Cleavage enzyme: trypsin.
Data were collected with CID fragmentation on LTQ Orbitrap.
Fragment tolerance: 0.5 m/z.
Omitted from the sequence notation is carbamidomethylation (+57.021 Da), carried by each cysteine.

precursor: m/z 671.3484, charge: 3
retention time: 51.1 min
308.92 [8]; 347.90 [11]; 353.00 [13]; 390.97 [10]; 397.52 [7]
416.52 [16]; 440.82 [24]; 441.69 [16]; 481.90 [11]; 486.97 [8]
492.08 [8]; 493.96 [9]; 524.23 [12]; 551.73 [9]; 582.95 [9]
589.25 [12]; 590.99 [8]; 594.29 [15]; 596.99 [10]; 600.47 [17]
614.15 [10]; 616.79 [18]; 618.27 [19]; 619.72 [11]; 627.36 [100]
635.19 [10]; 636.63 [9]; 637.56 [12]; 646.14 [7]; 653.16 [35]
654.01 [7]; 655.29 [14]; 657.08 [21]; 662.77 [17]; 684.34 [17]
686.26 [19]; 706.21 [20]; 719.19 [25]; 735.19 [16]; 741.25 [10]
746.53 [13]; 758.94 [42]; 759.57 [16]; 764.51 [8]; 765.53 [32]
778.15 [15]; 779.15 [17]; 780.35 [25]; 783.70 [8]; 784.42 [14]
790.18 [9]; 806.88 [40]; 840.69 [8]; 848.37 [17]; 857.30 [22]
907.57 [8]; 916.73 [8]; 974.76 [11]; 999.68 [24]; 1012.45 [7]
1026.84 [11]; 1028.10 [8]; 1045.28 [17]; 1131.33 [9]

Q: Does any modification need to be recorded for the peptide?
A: Yes. Modification(s): oxidation on M16.

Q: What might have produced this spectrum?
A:
- GLQFEALPQFTPELFM(ox)K, 0.99

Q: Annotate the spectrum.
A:
780.35,y6
627.36,y10++
857.30,y14++
646.14,b6
759.57,b7
616.79,b11++

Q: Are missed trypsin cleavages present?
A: None present.

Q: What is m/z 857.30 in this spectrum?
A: m/z 857.30 is y14++: the last 14 residues (FEALPQFTPELFMK), charge 2+.

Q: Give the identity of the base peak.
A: Assignment for m/z 627.36: y10++, i.e. the last 10 residues (PQFTPELFMK), charge 2+.